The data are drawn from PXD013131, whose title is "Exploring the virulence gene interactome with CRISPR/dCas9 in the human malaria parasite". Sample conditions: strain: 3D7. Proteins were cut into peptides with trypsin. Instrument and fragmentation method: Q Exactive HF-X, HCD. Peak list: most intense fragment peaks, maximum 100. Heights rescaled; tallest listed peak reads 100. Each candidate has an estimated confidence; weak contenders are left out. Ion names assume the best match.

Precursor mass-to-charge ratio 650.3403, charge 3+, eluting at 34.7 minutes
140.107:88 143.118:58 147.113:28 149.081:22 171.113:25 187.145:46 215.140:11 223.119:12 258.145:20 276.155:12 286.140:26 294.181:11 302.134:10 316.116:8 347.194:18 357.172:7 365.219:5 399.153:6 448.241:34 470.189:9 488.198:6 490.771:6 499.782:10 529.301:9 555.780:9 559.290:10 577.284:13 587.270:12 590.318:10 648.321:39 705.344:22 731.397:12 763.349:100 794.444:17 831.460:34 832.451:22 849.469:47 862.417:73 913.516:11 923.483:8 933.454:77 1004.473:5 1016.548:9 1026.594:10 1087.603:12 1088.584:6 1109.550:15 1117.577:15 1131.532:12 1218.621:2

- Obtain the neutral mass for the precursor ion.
  The value is 1947.999 Da, the product of (m/z − 1.00728) and 3.

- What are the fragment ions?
  y1+ 147.113
y2+ 276.155
y3+ 347.194
y4+ 448.241
y5+ 577.284
y6+ 648.321
y7+ 763.349
y8+ 862.417
y9+ 933.454
y10+ 1117.577
y10++ 559.290
y11+ 1218.621
b2+ 215.140
b5+ 529.301
b7+ 731.397
b10+ 1087.603
y2-H2O+ 258.145
b9-H2O++ 499.782
a2+ 187.145
internal AV-CO 143.118
internal AV 171.113
internal AVD 286.140
internal AET 302.134
internal DAE 316.116

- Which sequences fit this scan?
  TLKGETTTK[Propionyl]AVDAETAEK
Conf.: 90%
Other candidates: none found

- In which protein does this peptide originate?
  Immunoglobulin G-binding protein G (spg, P06654, Streptococcus sp.), residues 307 to 324.

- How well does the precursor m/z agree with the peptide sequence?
  With a calculated m/z of 650.3406, the error comes to -0.5 ppm.

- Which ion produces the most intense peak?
  m/z 763.349 is labelled y7+, which refers to the last 7 residues (DAETAEK), charge 1+.

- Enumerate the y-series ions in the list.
  y1, y2, y3, y4, y5, y6, y7, y8, y9, y10 and y11.